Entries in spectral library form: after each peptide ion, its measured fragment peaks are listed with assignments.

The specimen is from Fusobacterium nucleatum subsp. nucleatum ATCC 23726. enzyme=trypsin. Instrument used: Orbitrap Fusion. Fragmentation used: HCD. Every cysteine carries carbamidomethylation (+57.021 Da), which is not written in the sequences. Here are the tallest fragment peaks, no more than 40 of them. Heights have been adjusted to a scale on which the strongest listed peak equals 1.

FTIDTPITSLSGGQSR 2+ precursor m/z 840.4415
147.113	0.09
176.107	0.13
181.097	0.26
183.149	0.09
212.103	0.20
215.139	0.07 = TI internal
217.082	0.10 = DT internal
221.129	0.19 = a2
229.119	0.07 = ID internal
231.113	0.15 = b2-H2O
249.124	0.20 = b2
275.103	0.14
292.130	0.88
325.188	0.13
330.167	0.12 = TID internal
344.198	0.08 = b3-H2O
365.219	0.09
405.214	0.31
453.247	0.08
464.288	0.09
501.305	0.09
586.237	0.15
591.286	0.16 = y6
593.329	0.07
616.332	0.16
685.306	0.12
700.280	0.10
704.370	0.09 = y7
715.400	0.07
791.403	0.19 = y8
823.423	0.08
892.450	0.36 = y9
1005.534	0.09 = y10
1049.518	0.29
1102.587	1.00 = y11
1129.647	0.08
1163.560	0.14
1203.634	0.14 = y12
1276.642	0.07
1318.661	0.18 = y13
Probability: 90%

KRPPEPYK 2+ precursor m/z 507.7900
120.081	0.11
129.102	1.00 = y1-H2O
130.086	0.12 = y1-NH3
136.076	0.06 = imm(Y)
147.113	0.18 = y1
149.157	0.09
149.162	0.08
149.167	0.14
149.173	0.22
149.178	0.15
149.184	0.08
149.189	0.09
158.093	0.06
173.450	0.24
175.119	0.18
231.150	0.08 = b4-H2O(2+)
233.129	0.06
249.124	0.07
258.160	0.06
259.145	0.07
268.177	0.10 = b2-NH3
276.170	0.07
285.204	0.09 = b2
315.178	0.18
353.207	0.10 = b6(2+)
386.215	0.51
392.146	0.06
407.230	0.11 = y3
428.854	0.11
444.716	0.11
448.845	0.09
453.228	0.19
501.243	0.23
608.353	0.21 = b5
630.285	0.68
730.378	0.10 = y6
741.391	0.11
777.354	0.93
840.476	0.11 = a7
868.469	0.07 = b7
Probability: 95%

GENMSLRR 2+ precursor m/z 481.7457
112.087	0.07 = imm(R-NH3)
129.102	1.00
130.086	0.06
141.066	0.13
147.113	0.09
159.077	0.22 = a2
173.129	0.61
173.452	0.05
175.119	0.31 = y1
183.149	0.11
187.072	0.19 = b2
211.144	0.09
262.140	0.07
276.066	0.04
301.115	0.14 = b3
331.692	0.07 = y5(2+)
371.175	0.13
375.236	0.04
380.201	0.04 = y6-NH3(2+)
380.705	0.06
388.714	0.22 = y6(2+)
404.161	0.04
422.171	0.41
427.278	0.10 = y3-NH3
464.227	0.05
472.741	0.05 = prec-H2O(2+)
473.234	0.06 = prec-NH3(2+)
486.202	0.11
504.212	0.04
514.310	0.24 = y4-NH3
531.336	0.05 = y4
535.255	0.10
614.298	0.05
632.308	0.54
645.351	0.12 = y5-NH3
742.373	0.07
759.393	0.13 = y6-NH3
760.399	0.16
788.373	0.05 = b7
806.383	0.11
Probability: 98%

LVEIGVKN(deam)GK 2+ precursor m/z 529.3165
129.102	0.94 = y1-H2O
130.086	0.17 = y1-NH3
131.118	0.10
147.113	0.30 = y1
157.134	0.28
158.093	0.22
167.093	0.10
175.119	0.97
185.129	0.19
185.165	1.00 = a2
197.129	0.12
204.135	0.27 = y2
213.160	0.49 = b2
215.139	0.18
226.119	0.11
229.119	0.14
244.166	0.37
270.182	0.13 = IGV internal
271.177	0.49
287.136	0.11
300.156	0.34 = EIG internal
317.183	0.18
319.162	0.38 = y3
342.203	0.21 = b3
356.165	0.10
400.220	0.14 = GVKN(deam) internal
414.236	0.12 = y8-H2O(2+)
447.257	0.24 = y4
471.746	0.15
513.305	0.13
603.348	0.38 = y6
604.295	0.18
699.344	0.66
716.432	0.21 = y7
748.403	0.15
774.401	0.12
814.431	0.10
827.464	0.15 = y8-H2O
845.473	0.34 = y8
875.449	0.17
Probability: 98%

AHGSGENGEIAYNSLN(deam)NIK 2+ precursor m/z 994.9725
173.453	0.55
175.119	0.17
181.109	0.26 = a2
183.149	0.15
192.077	0.35
209.104	1.00 = b2
211.145	0.21
230.077	0.26 = N(deam)N internal
260.197	0.20 = y2
266.125	0.28 = b3
342.202	0.12
374.208	0.26
374.241	0.39 = y3
392.215	0.12
449.237	0.37
489.268	0.59 = y4
539.222	0.15 = b6
542.306	0.12
550.285	0.37
602.354	0.15 = y5
621.323	0.24
689.385	0.19 = y6
784.388	0.23
803.430	0.16 = y7
836.467	0.12
839.331	0.35 = b9
843.522	0.24
952.415	0.18 = b10
959.514	0.20
959.954	0.11
966.492	0.23 = y8
976.510	0.23
979.522	0.19
983.534	0.20
1008.538	0.12
1023.452	0.18 = b11
1031.533	0.42
1037.530	0.22 = y9
1145.610	0.28
1186.522	0.13 = b12
Probability: 95%